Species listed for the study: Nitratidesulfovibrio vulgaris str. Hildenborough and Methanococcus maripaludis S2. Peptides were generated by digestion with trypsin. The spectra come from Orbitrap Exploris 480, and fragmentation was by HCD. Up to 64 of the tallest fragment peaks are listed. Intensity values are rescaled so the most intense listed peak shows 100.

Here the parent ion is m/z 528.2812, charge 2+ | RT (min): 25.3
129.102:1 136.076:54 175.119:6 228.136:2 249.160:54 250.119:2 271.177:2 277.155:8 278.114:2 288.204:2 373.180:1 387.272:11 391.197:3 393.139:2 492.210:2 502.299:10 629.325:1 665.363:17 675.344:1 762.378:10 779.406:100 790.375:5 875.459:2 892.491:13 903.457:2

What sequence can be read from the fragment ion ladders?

Charge 2+ and m/z 528.2812 put the neutral mass of the precursor at 1054.548 Da.

Take water plus a proton (19.018) as the start and read the y series from the C-terminus:
y1 175.119: +156.101 = R
y2 288.204: +113.085 = L/I
y3 387.272: +99.068 = V
y4 502.299: +115.027 = D
y5 665.363: +163.064 = Y
y6 779.406: +114.043 = N
y7 892.491: +113.085 = L/I
Remainder from the last y ion to MH+: 163.06 = Y

b ladder from the N-terminus, baseline proton = 1.007:
b2 277.155: +276.148 = a gap that could be L/I + Y
b3 391.197: +114.042 = N

Sequence matched: YINYDVIR (theoretical mass 1054.545 Da). Note that the steps do not separate L from I.

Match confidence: almost certain
Identified fragments: 136.076 -> immonium Y, 175.119 -> y1, 228.136 -> internal IN, 249.160 -> a2, 250.119 -> internal NY-CO, 271.177 -> y2-NH3, 277.155 -> b2, 278.114 -> internal NY, 288.204 -> y2, 387.272 -> y3, 391.197 -> b3, 393.139 -> internal NYD, 492.210 -> internal NYDV, 502.299 -> y4, 665.363 -> y5, 762.378 -> y6-NH3, 779.406 -> y6, 875.459 -> y7-NH3, 892.491 -> y7